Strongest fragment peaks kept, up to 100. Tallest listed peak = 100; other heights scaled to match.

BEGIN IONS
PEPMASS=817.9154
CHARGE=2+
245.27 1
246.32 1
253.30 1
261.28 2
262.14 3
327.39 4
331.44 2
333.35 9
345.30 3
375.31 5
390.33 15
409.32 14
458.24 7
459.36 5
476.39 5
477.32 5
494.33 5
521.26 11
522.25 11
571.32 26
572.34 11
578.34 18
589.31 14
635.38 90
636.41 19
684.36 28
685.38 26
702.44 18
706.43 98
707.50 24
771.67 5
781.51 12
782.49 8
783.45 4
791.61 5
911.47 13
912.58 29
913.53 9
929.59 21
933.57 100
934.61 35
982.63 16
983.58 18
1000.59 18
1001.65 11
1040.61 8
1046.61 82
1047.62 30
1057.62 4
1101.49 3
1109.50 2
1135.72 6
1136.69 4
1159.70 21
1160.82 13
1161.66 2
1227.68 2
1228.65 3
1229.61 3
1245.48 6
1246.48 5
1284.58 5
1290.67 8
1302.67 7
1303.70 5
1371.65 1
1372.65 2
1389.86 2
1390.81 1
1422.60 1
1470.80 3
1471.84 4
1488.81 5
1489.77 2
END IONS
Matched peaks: 246.32 = y2, 333.35 = y3, 390.33 = y4, 521.26 = y5, 578.34 = y6, 635.38 = y7, 706.43 = y8, 933.57 = y10, 1046.61 = y11, 1159.70 = y12, 1290.67 = y13, 345.30 = b4, 476.39 = b5, 589.31 = b6, 702.44 = b7, 929.59 = b9, 1000.59 = b10, 1057.62 = b11, 1302.67 = b14, 1488.81 = b16, 458.24 = b5-H2O, 571.32 = b6-H2O, 684.36 = b7-H2O, 911.47 = b9-H2O, 912.58 = b9-NH3, 982.63 = b10-H2O, 983.58 = b10-NH3, 1040.61 = b11-NH3, 1227.68 = b13-H2O, 1228.65 = b13-NH3, 1284.58 = b14-H2O, 1372.65 = b15-NH3, 1470.80 = b16-H2O, 1471.84 = b16-NH3, 572.34 = b6-H2O iso1, 636.41 = y7 iso1, 707.50 = y8 iso1, 913.53 = b9-NH3 iso1, 934.61 = y10 iso1, 1001.65 = b10 iso1, 1047.62 = y11 iso1, 1160.82 = y12 iso1, 1303.70 = b14 iso1, 1489.77 = b16 iso1
Sequence: TGGEMLLNLAGGMGSVK, high, 99%
Modifications: none | Theoretical neutral mass: 1633.8168 Da | Precursor mass error: -0.3 ppm | Bond coverage: 12 of 16 | Order not shown by the fragments: T1-E4, N8-L9

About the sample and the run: For digestion, trypsin was used. Spectra were acquired on LTQ Orbitrap Velos. Fragment masses are of low resolution, good to about 0.5 m/z.